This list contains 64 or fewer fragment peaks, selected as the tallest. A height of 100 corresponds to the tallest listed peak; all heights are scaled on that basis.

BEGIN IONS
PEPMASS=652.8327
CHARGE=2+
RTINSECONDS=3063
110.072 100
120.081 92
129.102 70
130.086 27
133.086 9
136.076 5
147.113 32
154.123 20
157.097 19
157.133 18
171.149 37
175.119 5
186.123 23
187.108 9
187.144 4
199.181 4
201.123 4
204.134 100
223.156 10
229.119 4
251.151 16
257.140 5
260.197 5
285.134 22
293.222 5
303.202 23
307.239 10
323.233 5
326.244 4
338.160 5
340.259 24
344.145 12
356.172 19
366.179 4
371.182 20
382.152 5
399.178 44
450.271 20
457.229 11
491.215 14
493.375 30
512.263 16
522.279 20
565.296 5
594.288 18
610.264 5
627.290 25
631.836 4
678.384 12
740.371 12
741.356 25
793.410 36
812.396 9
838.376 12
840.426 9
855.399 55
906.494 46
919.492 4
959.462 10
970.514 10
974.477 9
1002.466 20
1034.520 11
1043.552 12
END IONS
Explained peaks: 110.07 = imm H, 204.13 = y2, 120.08 = imm F, 129.10 = y1-H2O, 855.40 = b7, 906.49 = y8, 399.18 = b3, 793.41 = y7, 147.11 = y1, 130.09 = y1-NH3, 627.29 = b5, 303.20 = y3, 186.12 = y2-H2O, 285.13 = int FH, 371.18 = a3, 522.28 = y9^2, 1002.47 = b8, 450.27 = y4, 157.10 = int VG, 251.15 = int HL, 512.26 = b4, 491.22 = int DLDF, 344.15 = int DLD, 1043.55 = y9, 740.37 = b6, 678.38 = y6, 457.23 = int LDLD, 223.16 = int HL-CO, 187.11 = y2-NH3, 974.48 = a8, 565.30 = y5, 257.14 = int FH-CO, 366.18 = int HLD, 229.12 = int LD, 201.12 = int LD-CO
Sequence: (+43.01)-AFHLDLDFVGK
Conf.: fairly confident
Other contenders: none close
Mods: carbamylation on the N-terminus
Precursor mass error: -4.0 ppm
Bond coverage: 9 of 10
Source protein: Acyl-CoA 6-desaturase (Fads2, Q9Z0R9)
Residues: 74-84
Residues the ladder does not order: A1-F2

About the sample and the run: The biological source of the sample is Mus musculus. Sample details: strain: NIH3T3; material: cell lysate; extract: biotinylated 20(S)-hydroxycholesterol probe pulldown. Enzyme used for proteolysis: trypsin. Fragmented using HCD.